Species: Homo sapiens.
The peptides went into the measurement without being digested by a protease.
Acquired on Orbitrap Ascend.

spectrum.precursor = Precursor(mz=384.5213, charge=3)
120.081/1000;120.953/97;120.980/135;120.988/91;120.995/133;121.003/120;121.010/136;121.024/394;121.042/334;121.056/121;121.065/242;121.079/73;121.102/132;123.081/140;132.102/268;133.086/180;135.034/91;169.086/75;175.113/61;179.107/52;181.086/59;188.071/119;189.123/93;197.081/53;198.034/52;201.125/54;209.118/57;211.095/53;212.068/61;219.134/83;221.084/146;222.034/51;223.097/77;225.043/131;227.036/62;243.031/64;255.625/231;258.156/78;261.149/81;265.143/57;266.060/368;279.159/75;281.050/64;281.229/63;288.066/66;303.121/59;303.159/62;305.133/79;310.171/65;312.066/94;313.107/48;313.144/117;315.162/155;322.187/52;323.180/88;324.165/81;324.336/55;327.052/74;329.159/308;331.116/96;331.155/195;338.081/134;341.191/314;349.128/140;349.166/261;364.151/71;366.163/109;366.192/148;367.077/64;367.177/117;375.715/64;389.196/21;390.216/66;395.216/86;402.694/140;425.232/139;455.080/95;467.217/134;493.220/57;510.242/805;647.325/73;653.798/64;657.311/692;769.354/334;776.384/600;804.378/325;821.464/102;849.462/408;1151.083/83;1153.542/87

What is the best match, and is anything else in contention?
TRHDFFESL
Chance of being right: 99%

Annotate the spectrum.
120.081 is imm F, 132.102 is y1, 201.125 is y2-H2O, 219.134 is y2, 255.625 is b4++, 258.156 is b2, 329.159 is b5++, 364.151 is int(FES), 395.216 is b3, 402.694 is b6++, 467.217 is b7++, 493.220 is b4-NH3, 510.242 is b4, 657.311 is b5, 776.384 is a6, 804.378 is b6

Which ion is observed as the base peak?
Ion imm F is the peak at m/z 120.081: the immonium ion of phenylalanine.

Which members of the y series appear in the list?
y1 and y2.